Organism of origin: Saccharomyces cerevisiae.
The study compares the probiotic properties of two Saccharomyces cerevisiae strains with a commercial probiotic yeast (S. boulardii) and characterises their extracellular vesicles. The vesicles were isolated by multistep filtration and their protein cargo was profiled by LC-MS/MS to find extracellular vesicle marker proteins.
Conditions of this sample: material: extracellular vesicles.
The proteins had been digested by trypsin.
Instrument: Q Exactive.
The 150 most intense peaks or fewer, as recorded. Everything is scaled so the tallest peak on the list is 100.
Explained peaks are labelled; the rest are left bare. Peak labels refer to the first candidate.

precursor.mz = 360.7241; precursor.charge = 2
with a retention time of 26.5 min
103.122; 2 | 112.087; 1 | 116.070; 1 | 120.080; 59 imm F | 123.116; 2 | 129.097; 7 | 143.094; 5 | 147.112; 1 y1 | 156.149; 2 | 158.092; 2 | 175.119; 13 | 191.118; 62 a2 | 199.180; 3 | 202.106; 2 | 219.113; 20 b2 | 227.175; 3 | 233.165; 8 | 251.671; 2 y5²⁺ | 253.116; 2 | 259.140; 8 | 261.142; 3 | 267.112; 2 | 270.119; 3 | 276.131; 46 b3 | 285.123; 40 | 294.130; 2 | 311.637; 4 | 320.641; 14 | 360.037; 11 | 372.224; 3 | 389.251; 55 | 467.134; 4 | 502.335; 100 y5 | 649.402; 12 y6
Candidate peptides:
1. AFGGLKK | 65%